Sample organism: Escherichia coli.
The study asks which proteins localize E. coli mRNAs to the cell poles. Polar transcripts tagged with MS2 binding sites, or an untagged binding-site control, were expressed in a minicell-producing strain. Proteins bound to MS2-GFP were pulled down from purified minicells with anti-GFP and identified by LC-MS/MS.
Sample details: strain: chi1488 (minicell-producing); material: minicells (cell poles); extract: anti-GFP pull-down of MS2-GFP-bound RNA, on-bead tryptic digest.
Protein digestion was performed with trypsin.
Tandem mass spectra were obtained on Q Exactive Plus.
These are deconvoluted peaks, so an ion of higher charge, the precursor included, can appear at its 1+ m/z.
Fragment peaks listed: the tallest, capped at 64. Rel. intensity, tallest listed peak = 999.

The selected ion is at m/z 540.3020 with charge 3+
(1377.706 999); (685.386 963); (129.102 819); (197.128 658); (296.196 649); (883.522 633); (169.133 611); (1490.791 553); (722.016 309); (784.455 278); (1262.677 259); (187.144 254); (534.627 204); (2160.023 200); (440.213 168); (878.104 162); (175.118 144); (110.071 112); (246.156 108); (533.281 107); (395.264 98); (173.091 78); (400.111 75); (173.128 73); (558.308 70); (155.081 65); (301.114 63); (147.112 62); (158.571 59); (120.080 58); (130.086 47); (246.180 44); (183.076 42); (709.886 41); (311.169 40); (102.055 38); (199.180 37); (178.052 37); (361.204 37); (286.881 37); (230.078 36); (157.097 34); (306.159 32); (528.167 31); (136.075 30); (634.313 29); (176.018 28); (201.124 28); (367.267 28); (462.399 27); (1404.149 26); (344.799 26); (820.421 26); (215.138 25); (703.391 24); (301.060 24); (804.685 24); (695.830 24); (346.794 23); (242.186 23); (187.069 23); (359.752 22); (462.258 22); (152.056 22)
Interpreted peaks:
102.06 Imm-E
120.08 Imm-F
175.12 y1
242.19 b2
534.63 parent-17^3
558.31 y10^2
1262.68 y11
1377.71 y12
1490.79 y13
Matches:
  KIDFSLISSERAPR (strong)
Mods: none; Molecular formula: C71H119N21O22; Bond coverage: 5 of 13; Organism: Escherichia coli; Precursor neutral mass: 1617.884 Da; Stretches of unproven order: S5-P13